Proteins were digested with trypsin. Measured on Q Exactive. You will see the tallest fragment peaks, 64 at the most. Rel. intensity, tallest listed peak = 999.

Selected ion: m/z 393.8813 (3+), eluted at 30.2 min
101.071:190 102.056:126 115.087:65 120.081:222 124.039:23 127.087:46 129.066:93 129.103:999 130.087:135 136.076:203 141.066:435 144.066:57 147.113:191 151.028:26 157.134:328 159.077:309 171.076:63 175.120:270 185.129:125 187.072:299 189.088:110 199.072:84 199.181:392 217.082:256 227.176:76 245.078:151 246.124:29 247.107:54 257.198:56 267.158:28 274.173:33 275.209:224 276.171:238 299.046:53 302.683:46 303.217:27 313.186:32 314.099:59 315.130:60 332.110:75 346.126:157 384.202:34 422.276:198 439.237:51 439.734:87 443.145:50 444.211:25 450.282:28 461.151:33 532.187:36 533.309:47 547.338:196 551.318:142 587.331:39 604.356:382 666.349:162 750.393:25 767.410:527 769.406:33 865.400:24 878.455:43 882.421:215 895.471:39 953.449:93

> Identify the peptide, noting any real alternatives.
ILADTDEFKK 0.99

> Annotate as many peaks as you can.
y1 (147.113) | y2 (275.209) | y3 (422.276) | y4 (551.318) | y5 (666.349) | y6^2 (384.202) | y7 (882.421) | y8 (953.449) | b2 (227.176) | y1-18 (129.103) | y1-17 (130.087) | y2-18 (257.198) | y4-18 (533.309) | y4-18^2 (267.158) | y7-17 (865.400) | a2 (199.181) | internal DTD-18 (314.099) | internal DTD (332.110) | internal TDE (346.126) | internal DTDE (461.151) | E immonium (102.056) | F immonium (120.081)

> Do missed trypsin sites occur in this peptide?
Missed after K9; count 1.

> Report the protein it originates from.
Hemerythrin-like domain-containing protein (HMPREF9195_01117, A0AA87NMS1, Treponema medium), residues 101 to 110.

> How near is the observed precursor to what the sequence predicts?
m/z (calc) = 393.8800; error = +3.2 ppm.